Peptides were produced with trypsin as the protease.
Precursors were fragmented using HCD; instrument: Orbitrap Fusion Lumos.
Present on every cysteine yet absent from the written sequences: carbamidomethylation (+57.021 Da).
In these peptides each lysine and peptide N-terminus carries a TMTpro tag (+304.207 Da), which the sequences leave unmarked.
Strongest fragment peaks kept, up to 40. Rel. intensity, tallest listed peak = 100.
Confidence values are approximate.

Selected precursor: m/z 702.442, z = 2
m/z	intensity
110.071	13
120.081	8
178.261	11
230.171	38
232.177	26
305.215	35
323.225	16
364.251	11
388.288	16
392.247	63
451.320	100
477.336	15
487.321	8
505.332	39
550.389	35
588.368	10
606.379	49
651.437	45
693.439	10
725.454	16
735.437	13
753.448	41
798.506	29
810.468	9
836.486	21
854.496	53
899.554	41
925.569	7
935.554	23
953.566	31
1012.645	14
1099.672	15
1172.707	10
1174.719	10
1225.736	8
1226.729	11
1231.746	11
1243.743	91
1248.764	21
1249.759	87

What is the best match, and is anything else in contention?
SITFTVK
Confidence: 99%

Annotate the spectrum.
- y1, 451.320
- y2, 550.389
- y3, 651.437
- y4, 798.506
- y5, 899.554
- y6, 1012.645
- b1, 392.247
- b2, 505.332
- b3, 606.379
- b4, 753.448
- b5, 854.496
- b6, 953.566
- b2-H2O, 487.321
- b3-H2O, 588.368
- b4-H2O, 735.437
- b5-H2O, 836.486
- b6-H2O, 935.554
- a1, 364.251
- a2, 477.336
- a4, 725.454
- a6, 925.569
- parent-H2O++, 693.439
- imm. F, 120.081
- cleaved tag, 305.215

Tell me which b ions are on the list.
b1, b2, b3, b4, b5 and b6.